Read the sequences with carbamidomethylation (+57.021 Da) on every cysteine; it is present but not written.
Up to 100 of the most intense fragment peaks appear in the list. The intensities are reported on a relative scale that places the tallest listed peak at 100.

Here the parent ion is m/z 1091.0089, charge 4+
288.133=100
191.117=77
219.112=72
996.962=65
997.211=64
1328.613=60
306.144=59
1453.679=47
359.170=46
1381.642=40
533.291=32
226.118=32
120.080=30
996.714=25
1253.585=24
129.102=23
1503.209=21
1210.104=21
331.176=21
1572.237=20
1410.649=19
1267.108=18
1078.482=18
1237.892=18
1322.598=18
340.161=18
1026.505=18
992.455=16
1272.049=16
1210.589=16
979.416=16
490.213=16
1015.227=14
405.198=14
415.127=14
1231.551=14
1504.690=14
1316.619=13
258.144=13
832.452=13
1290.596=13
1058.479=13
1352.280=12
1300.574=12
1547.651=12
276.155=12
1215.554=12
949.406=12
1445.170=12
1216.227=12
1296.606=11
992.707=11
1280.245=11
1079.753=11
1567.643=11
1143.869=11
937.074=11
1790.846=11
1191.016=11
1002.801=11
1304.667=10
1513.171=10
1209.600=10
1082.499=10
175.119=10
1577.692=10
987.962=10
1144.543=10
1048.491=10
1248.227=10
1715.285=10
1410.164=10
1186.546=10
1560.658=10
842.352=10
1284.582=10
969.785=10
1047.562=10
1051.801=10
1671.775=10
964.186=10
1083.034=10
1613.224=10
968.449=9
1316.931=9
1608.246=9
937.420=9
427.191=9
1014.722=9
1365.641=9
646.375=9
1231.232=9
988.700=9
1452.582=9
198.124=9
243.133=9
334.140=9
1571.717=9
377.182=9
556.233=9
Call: AFSAPQNSESQAHVSGGGDDSSRPTVWYHETLEWLKEEK isolated at M+1 - moderate, 65%; or AFSAPQNSESQ(deam)AHVSGGGDDSSRPTVWYHETLEWLKEEK - very low, 25%
Either deamidation, or the instrument picked a heavier isotope.
Organism: Homo sapiens
Fragment matches (top candidate): 120.080 imm(F), 129.102 y1-H2O+, 191.117 a2+, 198.124 PQ-CO internal, 219.112 b2+, 226.118 PQ internal, 243.133 LE internal, 258.144 y2-H2O+, 276.155 y2+, 288.133 b3-H2O+, 306.144 b3+, 340.161 PQN internal, 359.170 b4-H2O+, 377.182 b4+, 405.198 y3+, 427.191 PQNS internal, 533.291 y4+, 556.233 PQNSE internal, 646.375 y5+, 832.452 y6+, 1186.546 y31+++, 1209.600 y19++, 1210.104 y19++ iso1, 1215.554 y32+++, 1253.585 y33+++, 1267.108 y20++, 1304.667 y10+, 1328.613 y35+++, 1352.280 y36+++, 1381.642 y23++, 1410.164 y24++, 1445.170 y25-NH3++, 1453.679 y25++, 1503.209 y26++, 1571.717 y27++, 1790.846 y13+

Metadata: The specimen is from Homo sapiens. The sample: clinical group: histologically normal; time: fetal; material: testis; extract: basic reversed-phase peptide fractionation; method: basic reversed-phase fractionation, LTQ Orbitrap Elite; fraction: 10. Digestion protease: trypsin. For these spectra the fragmentation method was HCD.